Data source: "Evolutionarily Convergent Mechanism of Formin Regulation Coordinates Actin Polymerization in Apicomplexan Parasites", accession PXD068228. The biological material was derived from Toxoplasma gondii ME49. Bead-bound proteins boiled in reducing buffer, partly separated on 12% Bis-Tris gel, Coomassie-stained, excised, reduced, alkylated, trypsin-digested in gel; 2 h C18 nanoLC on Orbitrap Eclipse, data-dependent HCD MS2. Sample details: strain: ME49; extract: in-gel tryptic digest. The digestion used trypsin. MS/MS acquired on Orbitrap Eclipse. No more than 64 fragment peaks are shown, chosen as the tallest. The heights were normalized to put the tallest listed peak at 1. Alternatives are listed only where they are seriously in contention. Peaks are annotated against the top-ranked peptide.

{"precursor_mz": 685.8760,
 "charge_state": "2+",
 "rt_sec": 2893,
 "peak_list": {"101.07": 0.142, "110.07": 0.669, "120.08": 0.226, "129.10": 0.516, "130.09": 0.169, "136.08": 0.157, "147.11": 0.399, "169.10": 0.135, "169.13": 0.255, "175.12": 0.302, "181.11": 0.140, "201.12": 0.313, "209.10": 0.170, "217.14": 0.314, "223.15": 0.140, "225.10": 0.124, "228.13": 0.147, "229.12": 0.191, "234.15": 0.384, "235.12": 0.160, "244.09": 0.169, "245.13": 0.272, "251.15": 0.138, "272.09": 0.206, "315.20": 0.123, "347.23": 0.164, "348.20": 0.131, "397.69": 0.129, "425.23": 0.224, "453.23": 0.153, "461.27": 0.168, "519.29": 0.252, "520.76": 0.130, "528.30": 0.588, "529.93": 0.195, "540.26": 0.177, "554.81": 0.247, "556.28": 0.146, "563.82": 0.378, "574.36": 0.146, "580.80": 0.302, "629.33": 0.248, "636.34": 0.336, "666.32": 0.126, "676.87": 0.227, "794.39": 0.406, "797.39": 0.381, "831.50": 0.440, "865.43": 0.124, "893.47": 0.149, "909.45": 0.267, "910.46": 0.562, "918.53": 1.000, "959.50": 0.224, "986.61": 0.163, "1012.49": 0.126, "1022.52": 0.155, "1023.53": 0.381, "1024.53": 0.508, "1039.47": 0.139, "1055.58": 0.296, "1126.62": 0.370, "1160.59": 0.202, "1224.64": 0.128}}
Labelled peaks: 147.11 = y1 +K, 234.15 = y2 +S, 347.23 = y3 +L, 461.27 = y4 +N, 574.36 = y5 +L, 831.50 = y8 +GSL, 918.53 = y9 +S, 1055.58 = y10 +H, 528.30 = y10^2, 1126.62 = y11 +A, 563.82 = y11^2, 629.33 = y12^2 +M, 245.13 = b2 +LM, 453.23 = b4 +AH, 540.26 = b5 +S, 797.39 = b8 +GSL, 1024.53 = b10 +LN, 1224.64 = b12 +LS, 129.10 = y1-H2O, 130.09 = y1-NH3, 519.29 = y10-H2O^2, 554.81 = y11-H2O^2, 217.14 = a2, 425.23 = a4, 676.87 = prec-H2O^2, 181.11 = internal AH-CO, 201.12 = internal SL, 209.10 = internal AH, 225.10 = internal HS, 228.13 = internal LN, 110.07 = imm(H)
Rank 1: LMAHSGSLLNLSK
Confidence: 99%
Elemental formula: C59H103N17O18S; Monoisotopic mass: 1369.7388 Da; Matched intensity: 59%; Backbone bonds with an ion: 10 of 12; Protein: Nucleolar protein 5, putative (TGME49_205510, S8F8S4); Observed mass: 1369.737 Da; Order taken from the database: G6-L8